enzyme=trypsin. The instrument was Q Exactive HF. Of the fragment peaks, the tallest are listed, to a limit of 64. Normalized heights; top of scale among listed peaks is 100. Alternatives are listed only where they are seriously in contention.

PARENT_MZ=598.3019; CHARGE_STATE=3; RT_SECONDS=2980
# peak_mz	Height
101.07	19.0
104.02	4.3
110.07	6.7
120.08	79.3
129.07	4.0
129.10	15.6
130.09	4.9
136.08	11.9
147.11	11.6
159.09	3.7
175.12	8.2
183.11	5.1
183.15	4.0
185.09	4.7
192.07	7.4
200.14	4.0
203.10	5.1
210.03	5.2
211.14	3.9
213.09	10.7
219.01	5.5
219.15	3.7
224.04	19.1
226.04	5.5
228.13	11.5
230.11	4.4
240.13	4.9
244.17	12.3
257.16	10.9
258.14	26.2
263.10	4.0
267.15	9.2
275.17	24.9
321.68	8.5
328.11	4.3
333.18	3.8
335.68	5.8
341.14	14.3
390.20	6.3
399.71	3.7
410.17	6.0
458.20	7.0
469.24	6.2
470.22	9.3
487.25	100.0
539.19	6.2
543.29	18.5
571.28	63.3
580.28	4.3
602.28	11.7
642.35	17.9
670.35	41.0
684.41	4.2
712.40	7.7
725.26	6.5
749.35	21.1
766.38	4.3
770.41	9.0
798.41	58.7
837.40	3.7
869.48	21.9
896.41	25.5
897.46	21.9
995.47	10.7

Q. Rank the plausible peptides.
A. DREGIVQVFFDPDQK
Reliability: 99%

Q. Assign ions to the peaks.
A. Imm-Q (101.07), Imm-F (120.08), y1-18 (129.10), y1-17 (130.09), y1 (147.11), internal DP-28 (185.09), internal VQ-28 (200.14), internal DP (213.09), internal VQ (228.13), y2-18 (257.16), y2-17 (258.14), internal FD (263.10), y2 (275.17), internal DPD (328.11), b6^2+ (335.68), internal PDQ (341.14), y3 (390.20), b7^2+ (399.71), internal FFD (410.17), b4 (458.20), y4-18 (469.24), y4-17 (470.22), y4 (487.25), a5 (543.29), b5 (571.28), y5 (602.28), a6 (642.35), b6 (670.35), y6 (749.35), a7 (770.41), b7 (798.41), y7 (896.41), y8 (995.47)

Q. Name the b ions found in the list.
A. b4, b5, b6 and b7.